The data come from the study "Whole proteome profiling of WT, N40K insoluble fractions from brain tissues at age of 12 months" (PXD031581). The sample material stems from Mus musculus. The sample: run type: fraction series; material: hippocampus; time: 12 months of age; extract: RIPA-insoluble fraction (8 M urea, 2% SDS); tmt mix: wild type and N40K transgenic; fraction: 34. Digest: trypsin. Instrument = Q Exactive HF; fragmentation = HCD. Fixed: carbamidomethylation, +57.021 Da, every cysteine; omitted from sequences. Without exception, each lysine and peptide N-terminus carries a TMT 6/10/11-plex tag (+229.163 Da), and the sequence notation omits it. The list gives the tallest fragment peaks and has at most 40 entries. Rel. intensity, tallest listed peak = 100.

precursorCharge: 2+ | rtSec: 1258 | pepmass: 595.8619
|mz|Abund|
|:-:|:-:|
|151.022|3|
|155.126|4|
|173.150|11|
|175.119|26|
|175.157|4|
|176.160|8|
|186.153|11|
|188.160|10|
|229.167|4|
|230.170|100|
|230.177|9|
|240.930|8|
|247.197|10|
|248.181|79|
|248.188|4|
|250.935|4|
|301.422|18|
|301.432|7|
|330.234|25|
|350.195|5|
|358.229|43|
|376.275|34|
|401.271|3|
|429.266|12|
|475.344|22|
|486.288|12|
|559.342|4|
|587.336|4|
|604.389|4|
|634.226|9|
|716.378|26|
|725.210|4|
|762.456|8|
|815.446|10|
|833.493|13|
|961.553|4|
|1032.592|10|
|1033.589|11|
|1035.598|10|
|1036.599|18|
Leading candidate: QAGTEVK - almost certain, 99%
Modified residues: only the fixed ones
Intensity explained: 52%
Backbone bonds with an ion: 6 of 6
Source protein: UBX domain-containing protein 4 (Ubxn4, Q8VCH8)
Residues: 300-306
Precursor neutral mass: 1189.709 Da
Residues the ladder does not order: none
Fragment ions: {"intact tag": 230.170, "b1": 358.229, "y1": 376.275, "b5": 716.378, "a1": 330.234, "y2": 475.344, "y6": 833.493, "b2": 429.266, "b3": 486.288, "b6": 815.446, "y5": 762.456, "a4": 559.342, "y3": 604.389, "b4": 587.336, "a2": 401.271}